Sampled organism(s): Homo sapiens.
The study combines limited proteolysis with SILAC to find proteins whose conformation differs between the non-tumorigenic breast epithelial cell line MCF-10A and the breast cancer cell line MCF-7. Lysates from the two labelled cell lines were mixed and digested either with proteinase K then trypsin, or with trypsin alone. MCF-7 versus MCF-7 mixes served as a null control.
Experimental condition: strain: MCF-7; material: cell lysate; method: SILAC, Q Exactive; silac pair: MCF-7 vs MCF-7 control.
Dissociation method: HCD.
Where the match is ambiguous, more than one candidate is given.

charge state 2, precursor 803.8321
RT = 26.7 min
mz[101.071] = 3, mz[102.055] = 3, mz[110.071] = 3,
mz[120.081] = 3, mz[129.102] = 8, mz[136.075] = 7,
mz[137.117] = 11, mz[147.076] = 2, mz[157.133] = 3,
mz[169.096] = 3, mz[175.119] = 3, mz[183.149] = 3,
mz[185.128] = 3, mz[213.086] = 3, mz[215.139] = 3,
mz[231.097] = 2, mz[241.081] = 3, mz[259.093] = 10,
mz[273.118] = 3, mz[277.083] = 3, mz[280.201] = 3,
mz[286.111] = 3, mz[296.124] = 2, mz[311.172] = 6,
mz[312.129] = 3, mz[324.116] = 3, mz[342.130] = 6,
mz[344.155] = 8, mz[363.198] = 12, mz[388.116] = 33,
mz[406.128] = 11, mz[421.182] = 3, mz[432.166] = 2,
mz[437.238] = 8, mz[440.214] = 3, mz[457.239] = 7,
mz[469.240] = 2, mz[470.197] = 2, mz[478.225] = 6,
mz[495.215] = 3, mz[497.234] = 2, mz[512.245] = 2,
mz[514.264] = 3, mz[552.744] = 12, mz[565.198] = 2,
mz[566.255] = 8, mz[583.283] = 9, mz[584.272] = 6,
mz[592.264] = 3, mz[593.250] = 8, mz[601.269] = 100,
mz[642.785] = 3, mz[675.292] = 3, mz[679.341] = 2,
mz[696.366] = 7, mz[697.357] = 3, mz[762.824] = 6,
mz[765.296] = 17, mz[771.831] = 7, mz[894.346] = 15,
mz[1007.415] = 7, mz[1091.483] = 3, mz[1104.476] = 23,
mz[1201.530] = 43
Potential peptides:
  EEM(ox)PPLEGDDDTSR (99%)
Modified residues: oxidation on M3
Chemical formula: C63H99N17O30S
Monoisotopic mass: 1605.6464 Da
Error: +2.0 ppm
Intensity explained: 67%
Ion assignments: y1 (175.119), y3 (363.198), y4 (478.225), y5 (593.250), y7 (765.296), y8 (894.346), y9 (1007.415), y10 (1104.476), y10^2 (552.744), y11 (1201.530), y11^2 (601.269), b2 (259.093), b3 (406.128), y9-18^2 (495.215), y11-18^2 (592.264), b2-18 (241.081), b3-64 (342.130), b3-18 (388.116), a1 (102.055), a2 (231.097), prec-64^2 (771.831), int EM(ox) (277.083), int PPLE (437.238)